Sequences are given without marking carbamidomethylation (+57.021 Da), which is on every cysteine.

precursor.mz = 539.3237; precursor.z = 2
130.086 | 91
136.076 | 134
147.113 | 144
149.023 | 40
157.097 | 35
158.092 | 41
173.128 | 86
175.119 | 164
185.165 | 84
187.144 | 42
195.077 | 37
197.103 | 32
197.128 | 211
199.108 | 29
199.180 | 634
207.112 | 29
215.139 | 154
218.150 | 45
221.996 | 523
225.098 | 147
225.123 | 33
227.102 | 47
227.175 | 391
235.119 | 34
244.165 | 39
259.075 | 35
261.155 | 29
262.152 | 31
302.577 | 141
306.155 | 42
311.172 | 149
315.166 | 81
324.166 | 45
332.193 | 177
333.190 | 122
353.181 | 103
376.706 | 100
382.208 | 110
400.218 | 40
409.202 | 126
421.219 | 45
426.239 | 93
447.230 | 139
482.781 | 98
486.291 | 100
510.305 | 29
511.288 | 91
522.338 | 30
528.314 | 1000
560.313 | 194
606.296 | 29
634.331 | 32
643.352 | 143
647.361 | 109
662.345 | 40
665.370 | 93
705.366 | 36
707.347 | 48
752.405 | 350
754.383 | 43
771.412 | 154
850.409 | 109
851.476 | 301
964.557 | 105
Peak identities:
m/z 147.113: y1
m/z 218.150: y2
m/z 332.193: y3
m/z 528.314: y5
m/z 665.370: y6
m/z 333.190: y6(2+)
m/z 752.405: y7
m/z 376.706: y7(2+)
m/z 851.476: y8
m/z 426.239: y8(2+)
m/z 964.557: y9
m/z 482.781: y9(2+)
m/z 227.175: b2
m/z 130.086: y1-NH3
m/z 315.166: y3-NH3
m/z 511.288: y5-NH3
m/z 199.180: a2
m/z 197.103: internal-SH-CO
m/z 197.128: internal-PV
m/z 225.098: internal-SH
m/z 235.119: internal-HP
m/z 306.155: internal-VSH-H2O
m/z 311.172: internal-PVN
m/z 324.166: internal-VSH
m/z 382.208: internal-PVNA
m/z 421.219: internal-VSHP
Candidate sequences:
1. ILVSHPVNAK (0.99)
Theoretical neutral mass: 1076.6342 Da | Precursor error: -1.3 ppm | Matched intensity: 59% | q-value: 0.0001 | Protein: 2,3-bisphosphoglycerate-independent phosphoglycerate mutase 1 (KK1_020741, A0A151UAZ4) | Organism: Cajanus cajan | Precursor neutral mass: 1076.633 Da | Residues whose order the peaks leave open: P6-V7

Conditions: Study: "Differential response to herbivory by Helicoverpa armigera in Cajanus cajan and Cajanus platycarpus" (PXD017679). organism=Cajanus cajan. Conditions of this sample: material: leaf. Protein digestion was performed with trypsin. Note that the instrument was Q Exactive HF.